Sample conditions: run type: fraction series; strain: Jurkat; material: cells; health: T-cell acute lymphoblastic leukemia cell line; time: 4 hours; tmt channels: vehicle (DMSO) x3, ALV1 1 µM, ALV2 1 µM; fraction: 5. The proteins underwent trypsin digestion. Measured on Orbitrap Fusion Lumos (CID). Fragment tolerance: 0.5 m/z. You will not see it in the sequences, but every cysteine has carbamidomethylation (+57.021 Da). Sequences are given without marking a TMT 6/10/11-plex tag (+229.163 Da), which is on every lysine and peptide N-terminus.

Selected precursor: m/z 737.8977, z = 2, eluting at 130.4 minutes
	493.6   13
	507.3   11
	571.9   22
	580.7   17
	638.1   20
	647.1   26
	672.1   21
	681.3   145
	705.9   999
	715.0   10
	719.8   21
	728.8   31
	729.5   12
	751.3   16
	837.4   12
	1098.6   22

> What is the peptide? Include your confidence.
M(ox)FAEIMMK - confident

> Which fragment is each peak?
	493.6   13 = none
	507.3   11 = y2
	571.9   22 = none
	580.7   17 = none
	638.1   20 = y3
	647.1   26 = none
	672.1   21 = none
	681.3   145 = none
	705.9   999 = none
	715.0   10 = none
	719.8   21 = none
	728.8   31 = p-H2O++
	729.5   12 = none
	751.3   16 = none
	837.4   12 = b5
	1098.6   22 = y7